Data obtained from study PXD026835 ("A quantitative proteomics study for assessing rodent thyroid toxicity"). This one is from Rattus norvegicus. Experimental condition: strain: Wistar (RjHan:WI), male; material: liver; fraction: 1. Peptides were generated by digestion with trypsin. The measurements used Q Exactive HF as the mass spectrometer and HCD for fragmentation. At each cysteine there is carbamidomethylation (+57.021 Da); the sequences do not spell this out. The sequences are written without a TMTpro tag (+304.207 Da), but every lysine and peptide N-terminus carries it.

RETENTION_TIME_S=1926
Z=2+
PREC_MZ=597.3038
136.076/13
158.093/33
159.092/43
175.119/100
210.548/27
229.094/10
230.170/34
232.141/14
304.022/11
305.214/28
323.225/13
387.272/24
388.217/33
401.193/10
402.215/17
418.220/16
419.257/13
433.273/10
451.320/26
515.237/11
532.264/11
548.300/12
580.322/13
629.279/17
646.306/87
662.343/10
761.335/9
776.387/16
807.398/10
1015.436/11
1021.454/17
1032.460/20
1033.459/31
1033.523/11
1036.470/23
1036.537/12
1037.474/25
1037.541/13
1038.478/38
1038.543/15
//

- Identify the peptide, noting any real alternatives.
  QDNNWGR
Confidence in the match: 0.99
Alternatives: -

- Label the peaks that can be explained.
  y1 175.119, y2 232.141, y3 418.220, y4 532.264, y5 646.306, y6 761.335, b1 433.273, b2 548.300, b3 662.343, b4 776.387, y1-NH3 158.093, y3-NH3 401.193, y4-NH3 515.237, y5-NH3 629.279, internal-NN 229.094, imm(W) 159.092, tag ion 305.214